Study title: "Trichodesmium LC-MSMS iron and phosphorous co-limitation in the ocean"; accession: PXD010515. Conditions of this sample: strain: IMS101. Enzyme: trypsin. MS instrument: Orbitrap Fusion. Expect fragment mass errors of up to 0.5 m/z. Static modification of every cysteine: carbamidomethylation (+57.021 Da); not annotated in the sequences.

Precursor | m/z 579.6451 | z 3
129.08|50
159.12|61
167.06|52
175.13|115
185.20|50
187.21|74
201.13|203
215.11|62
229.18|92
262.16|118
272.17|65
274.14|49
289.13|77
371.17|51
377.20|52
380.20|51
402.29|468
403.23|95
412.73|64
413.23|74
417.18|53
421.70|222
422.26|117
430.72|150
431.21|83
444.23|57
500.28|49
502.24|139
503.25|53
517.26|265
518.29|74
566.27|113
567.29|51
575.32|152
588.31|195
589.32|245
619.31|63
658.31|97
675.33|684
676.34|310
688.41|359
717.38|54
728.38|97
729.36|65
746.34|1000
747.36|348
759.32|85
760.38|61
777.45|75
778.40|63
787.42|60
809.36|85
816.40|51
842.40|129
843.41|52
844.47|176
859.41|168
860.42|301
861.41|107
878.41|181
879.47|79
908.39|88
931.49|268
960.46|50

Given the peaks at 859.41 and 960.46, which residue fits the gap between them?
A residue mass of 101.05, that of threonine (T), matches the observed gap of 101.05.

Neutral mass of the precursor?
1735.913 Da, found by subtracting 1.00728 from the m/z and multiplying the difference by 3.

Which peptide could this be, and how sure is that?
M[+15.9949]KSVLTTTIASADLGGR
Reliability: 0.99

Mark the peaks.
y8 746.34 | y7 675.33 | y4 402.29 | y8 13C 747.36 | b8-H2O 860.42 | y5 517.26 | y9-NH3^2 or y9-H2O^2 421.70 | y6 588.31 | b8 878.41 | y9 859.41 | b5 or b11^2 575.32 | y9^2 or b8-H2O^2 430.72 | y9-NH3 842.40 | y1 175.13 | b11-H2O^2 566.27 | b8-H2O 13C 861.41 | y8-H2O 728.38 | b6-H2O or y7-NH3 658.31 | y4 13C 403.23 | b7-H2O 759.32 | b8 13C 879.47 | y3 289.13 | b7 777.45 | y5 13C 518.29 | y3-NH3 272.17 | y2-NH3 215.11 | b4-H2O 444.23 | y9-NH3 13C 843.41 | y10 960.46 | y5-NH3 500.28

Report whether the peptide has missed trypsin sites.
1, C-terminal to K2.